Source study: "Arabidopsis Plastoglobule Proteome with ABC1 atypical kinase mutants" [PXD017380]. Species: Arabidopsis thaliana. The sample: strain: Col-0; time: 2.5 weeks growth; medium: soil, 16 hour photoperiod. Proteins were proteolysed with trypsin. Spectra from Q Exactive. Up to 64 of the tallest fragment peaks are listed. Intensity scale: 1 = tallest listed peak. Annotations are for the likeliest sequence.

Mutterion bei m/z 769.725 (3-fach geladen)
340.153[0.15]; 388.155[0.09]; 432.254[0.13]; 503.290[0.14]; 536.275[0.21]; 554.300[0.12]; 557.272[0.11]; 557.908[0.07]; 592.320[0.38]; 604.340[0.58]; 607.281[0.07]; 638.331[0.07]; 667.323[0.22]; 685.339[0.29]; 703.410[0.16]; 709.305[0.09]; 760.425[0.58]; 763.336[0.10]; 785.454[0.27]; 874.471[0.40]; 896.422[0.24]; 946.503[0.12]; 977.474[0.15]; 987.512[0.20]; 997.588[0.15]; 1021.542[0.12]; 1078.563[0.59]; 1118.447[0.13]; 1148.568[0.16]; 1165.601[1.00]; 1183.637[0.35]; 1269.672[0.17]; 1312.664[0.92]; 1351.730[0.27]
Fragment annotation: y4 (432.254) | y5 +A (503.290) | y6 +T (604.340) | y7 +V (703.410) | y8 +G (760.425) | y9 +N (874.471) | y10 +F (1021.542) | y11 +G (1078.563) | y12 +S (1165.601) | y13 +F (1312.664) | b6 (554.300) | b7 +M (685.339) | b9 +PN (896.422) | y12-NH3 (1148.568) | b6-H2O (536.275) | b7-H2O (667.323) | b10-H2O (977.474) | int PVMPNV (638.331)
Peptide candidates:
* QTGAPVMPNVFSGFNGVTASVAR (confidence 0.99)
Mods: none
Monoisotopic mass: 2306.1478 Da
Order not fixed by the main ion series: Q1-V6, P8-N9, S20-R23